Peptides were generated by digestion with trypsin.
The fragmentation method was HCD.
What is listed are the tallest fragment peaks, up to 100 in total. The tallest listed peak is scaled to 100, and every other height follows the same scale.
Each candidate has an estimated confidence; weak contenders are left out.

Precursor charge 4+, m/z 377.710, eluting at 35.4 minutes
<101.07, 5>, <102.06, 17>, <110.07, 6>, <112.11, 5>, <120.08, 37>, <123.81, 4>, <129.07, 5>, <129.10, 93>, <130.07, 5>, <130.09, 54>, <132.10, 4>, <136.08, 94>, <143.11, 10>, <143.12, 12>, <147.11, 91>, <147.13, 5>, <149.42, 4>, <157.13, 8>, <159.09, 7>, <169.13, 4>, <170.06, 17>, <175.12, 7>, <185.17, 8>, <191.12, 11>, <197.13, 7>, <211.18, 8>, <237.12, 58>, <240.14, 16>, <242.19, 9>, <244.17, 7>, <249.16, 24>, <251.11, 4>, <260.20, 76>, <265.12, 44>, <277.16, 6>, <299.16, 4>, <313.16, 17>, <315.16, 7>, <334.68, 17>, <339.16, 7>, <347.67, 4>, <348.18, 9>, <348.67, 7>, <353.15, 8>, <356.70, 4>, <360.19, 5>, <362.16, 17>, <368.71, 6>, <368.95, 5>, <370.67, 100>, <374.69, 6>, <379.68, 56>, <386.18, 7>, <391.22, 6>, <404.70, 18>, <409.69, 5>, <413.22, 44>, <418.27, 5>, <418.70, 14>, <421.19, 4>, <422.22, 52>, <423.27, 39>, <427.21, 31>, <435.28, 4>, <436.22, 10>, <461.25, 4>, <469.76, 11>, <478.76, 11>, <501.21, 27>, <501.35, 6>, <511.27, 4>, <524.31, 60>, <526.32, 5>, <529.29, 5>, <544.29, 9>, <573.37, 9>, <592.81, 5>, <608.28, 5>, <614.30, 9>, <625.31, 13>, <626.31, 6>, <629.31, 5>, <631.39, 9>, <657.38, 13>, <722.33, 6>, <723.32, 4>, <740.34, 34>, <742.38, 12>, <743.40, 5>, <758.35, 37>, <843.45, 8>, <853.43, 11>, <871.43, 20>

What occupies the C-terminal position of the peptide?
Lysine, i.e. K.

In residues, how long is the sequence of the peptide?
The peptide is 12 residues long.

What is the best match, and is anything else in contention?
{"EKDRNDLITYLK": "99%"}

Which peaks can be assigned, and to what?
y1 = 147.11, y2 = 260.20, y3 = 423.27, y4 = 524.31, b6 = 758.35, b6^2 = 379.68, b7 = 871.43, b7^2 = 436.22, y1-18 = 129.10, y1-17 = 130.09, y2-18 = 242.19, b2-18 = 240.14, b4-18 = 511.27, b5-18 = 625.31, b5-18^2 = 313.16, b6-18 = 740.34, b6-18^2 = 370.67, b7-18 = 853.43, b7-18^2 = 427.21, a1 = 102.06, int. TY-28 = 237.12, int. YL-28 = 249.16, int. TY = 265.12, int. YL = 277.16, int. DRN = 386.18, int. DRND = 501.21, Y immonium = 136.08

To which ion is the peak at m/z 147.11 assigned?
Peak at m/z 147.11, assigned y1: the last residue (K), charge 1+.

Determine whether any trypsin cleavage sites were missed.
Missed cleavage count: 2; located after K2 and R4.

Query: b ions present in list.
b6 and b7.

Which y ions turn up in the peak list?
y1, y2, y3 and y4.